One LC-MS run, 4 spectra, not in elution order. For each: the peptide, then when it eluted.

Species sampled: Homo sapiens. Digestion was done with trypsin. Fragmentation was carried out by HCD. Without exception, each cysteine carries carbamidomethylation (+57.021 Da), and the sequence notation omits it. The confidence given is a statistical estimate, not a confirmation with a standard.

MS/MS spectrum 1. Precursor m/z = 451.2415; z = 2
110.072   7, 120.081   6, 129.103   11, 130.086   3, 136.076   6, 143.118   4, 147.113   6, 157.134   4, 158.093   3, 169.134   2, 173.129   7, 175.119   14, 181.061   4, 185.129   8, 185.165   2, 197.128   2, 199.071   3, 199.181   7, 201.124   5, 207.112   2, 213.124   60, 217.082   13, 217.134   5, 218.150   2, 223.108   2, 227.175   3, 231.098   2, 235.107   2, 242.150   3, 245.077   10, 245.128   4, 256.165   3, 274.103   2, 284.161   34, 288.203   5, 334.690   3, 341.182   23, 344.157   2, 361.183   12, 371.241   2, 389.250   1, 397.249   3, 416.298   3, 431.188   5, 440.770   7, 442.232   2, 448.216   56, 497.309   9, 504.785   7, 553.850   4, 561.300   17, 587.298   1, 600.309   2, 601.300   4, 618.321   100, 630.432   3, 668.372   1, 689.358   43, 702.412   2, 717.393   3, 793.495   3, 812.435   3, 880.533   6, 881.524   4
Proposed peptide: (+42.01)-GLAGISGER
P(correct): 99%
Peak identities: y1 175.119; y3 361.183; y4 448.216; y5 561.300; y6 618.321; y7 689.358; b2 213.124; b3 284.161; b4 341.182; y1-NH3 158.093; y3-NH3 344.157; y4-NH3 431.188; y6-H2O 600.309; y6-NH3 601.300; a2 185.129; a3 256.165; precursor-H2O^2+ 442.232; IS-CO internal 173.129; IS internal 201.124; LAG internal 242.150; SGE internal 274.103
Elution time: 36.9 minutes

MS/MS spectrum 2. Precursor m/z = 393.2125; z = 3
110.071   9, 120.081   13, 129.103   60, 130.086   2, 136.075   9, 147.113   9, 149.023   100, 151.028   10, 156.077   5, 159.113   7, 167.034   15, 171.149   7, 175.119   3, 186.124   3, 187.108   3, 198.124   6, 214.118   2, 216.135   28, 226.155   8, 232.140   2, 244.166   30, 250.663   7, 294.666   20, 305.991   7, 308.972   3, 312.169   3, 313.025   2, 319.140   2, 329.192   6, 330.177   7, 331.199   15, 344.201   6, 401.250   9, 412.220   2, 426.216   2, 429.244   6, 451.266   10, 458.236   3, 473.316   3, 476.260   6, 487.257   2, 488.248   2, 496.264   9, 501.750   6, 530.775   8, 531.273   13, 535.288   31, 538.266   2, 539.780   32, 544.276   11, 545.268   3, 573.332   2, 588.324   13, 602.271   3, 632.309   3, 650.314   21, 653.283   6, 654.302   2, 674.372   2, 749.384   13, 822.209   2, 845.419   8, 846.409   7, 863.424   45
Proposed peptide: VSKNVDGFSPK
P(correct): 99%
Peak identities: y1 147.113; y2 244.166; y3 331.199; y5 535.288; y6 650.314; y7 749.384; y8 863.424; y9^2+ 496.264; y10^2+ 539.780; b2 187.108; b4 429.244; y1-H2O 129.103; y1-NH3 130.086; y2-H2O 226.155; y6-H2O 632.309; y8-H2O 845.419; y9-H2O^2+ 487.257; y10-H2O^2+ 530.775; b4-NH3 412.220; a2 159.113; a4 401.250; NV-CO internal 186.124; SK-H2O internal 198.124; NV internal 214.118; SK internal 216.135; SKN-H2O internal 312.169; SKN internal 330.177; imm(F) 120.081
Elution time: 26.2 minutes

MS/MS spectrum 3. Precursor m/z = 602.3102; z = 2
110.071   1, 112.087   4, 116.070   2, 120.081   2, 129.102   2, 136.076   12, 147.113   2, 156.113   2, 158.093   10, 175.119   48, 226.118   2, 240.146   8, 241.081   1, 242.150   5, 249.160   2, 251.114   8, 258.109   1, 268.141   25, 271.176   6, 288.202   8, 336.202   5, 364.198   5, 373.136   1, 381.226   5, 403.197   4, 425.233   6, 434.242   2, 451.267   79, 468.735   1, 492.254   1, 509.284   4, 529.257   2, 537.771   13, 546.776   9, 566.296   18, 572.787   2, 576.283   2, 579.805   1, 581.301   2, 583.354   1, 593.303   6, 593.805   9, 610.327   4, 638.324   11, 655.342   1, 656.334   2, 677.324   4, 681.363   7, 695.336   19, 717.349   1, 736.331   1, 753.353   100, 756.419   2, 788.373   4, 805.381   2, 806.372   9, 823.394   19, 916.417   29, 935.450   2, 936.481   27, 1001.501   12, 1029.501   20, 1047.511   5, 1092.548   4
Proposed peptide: (-17.03)-QRIQEDYLR
P(correct): 99%
Peak identities: y1 175.119; y2 288.202; y3 451.267; y4 566.296; y5 695.336; y6 823.394; y7 936.481; b2 268.141; b3 381.226; b4 509.284; b5 638.324; b6 753.353; b7 916.417; b8 1029.501; y1-NH3 158.093; y2-NH3 271.176; y3-NH3 434.242; y5-H2O 677.324; y6-H2O 805.381; y6-NH3 806.372; y6-H2O^2+ 403.197; b2-NH3 251.114; b3-NH3 364.198; b4-NH3 492.254; b6-NH3 736.331; a2 240.146; a5 610.327; a8 1001.501; precursor-H2O^2+ 593.303; IQ internal 242.150; QE internal 258.109; QED internal 373.136; imm(R-NH3) 112.087; imm(Y) 136.076
Elution time: 35.8 minutes

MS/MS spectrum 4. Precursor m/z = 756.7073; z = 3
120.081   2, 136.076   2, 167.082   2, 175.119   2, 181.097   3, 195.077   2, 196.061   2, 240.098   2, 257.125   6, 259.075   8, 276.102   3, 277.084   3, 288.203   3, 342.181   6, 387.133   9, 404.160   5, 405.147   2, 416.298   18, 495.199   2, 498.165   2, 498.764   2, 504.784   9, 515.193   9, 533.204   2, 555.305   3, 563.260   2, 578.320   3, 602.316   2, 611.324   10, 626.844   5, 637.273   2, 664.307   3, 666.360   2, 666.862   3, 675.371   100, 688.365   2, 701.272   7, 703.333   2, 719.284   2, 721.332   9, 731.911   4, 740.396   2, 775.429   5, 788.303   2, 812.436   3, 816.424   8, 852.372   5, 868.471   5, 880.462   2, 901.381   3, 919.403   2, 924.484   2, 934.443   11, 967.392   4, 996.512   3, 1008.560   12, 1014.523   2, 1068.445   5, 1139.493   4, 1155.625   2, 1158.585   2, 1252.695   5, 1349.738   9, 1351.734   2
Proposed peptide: EM(+15.99)QQWSIPPFPVSGHDIRK
P(correct): 90%
Peak identities: y3 416.298; y7 812.436; y9 1008.560; y9^2+ 504.784; y10 1155.625; y10^2+ 578.320; y11 1252.695; y11^2+ 626.844; y12 1349.738; y12^2+ 675.371; y13^2+ 731.911; y14^2+ 775.429; y15^2+ 868.471; y17^2+ 996.512; b2 277.084; b3 405.147; b4 533.204; b5 719.284; b7 919.403; y12-H2O^2+ 666.360; y12-NH3^2+ 666.862; b2-H2O 259.075; b3-H2O 387.133; b4-H2O 515.193; b5-H2O 701.272; b6-H2O 788.303; b7-H2O 901.381; QQ internal 257.125; M(+15.99)Q internal 276.102; PPF internal 342.181; M(+15.99)QQ internal 404.160; imm(F) 120.081
Elution time: 44.7 minutes